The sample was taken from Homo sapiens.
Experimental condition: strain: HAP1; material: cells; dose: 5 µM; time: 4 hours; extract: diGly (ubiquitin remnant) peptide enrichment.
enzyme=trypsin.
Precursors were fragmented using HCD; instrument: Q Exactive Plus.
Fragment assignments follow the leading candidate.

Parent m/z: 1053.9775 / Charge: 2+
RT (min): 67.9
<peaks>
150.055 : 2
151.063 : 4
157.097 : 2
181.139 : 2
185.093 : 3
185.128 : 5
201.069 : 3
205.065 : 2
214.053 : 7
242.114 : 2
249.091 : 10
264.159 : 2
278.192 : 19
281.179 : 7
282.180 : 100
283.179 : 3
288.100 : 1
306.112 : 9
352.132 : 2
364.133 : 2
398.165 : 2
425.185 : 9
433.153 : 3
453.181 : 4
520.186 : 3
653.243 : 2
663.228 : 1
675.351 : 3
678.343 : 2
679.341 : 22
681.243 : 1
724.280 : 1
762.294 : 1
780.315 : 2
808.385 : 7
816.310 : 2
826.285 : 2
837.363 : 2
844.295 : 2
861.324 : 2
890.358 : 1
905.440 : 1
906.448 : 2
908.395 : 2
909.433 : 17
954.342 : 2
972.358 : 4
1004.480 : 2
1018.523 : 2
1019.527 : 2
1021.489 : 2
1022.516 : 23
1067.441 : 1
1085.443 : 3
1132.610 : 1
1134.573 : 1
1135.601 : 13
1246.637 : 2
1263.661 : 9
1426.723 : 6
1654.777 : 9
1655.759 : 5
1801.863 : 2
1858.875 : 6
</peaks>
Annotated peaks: b2-CH4SO at 185.09, y1 at 185.13, int M[+15.9949]G at 205.07, b3-CH4SO at 242.11, b2 at 249.09, y2 at 282.18, b3-H2O at 288.10, b3 at 306.11, int M[+15.9949]GF at 352.13, int PNAD at 398.17, a4 at 425.19, int GFC[+125.0477] at 433.15, b4 at 453.18, int C[+125.0477]YQ at 520.19, a5 at 653.24, b5-H2O at 663.23, y6 at 679.34, b5 at 681.24, y7 at 808.39, a6 at 816.31, b6-H2O at 826.29, b6 at 844.30, y8 at 909.43, b7-H2O at 954.34, b7 at 972.36, y9 at 1022.52, b8-H2O at 1067.44, b8 at 1085.44, y10 at 1135.60, y11-NH3 at 1246.64, y11 at 1263.66, y12 at 1426.72, y13 at 1654.78, y14 at 1801.86, y15 at 1858.88
Sequence: TM[+15.9949]GFC[+125.0477]YQILTEPNADPR[+10.0083]
Est. probability: 90%
Taxon: Homo sapiens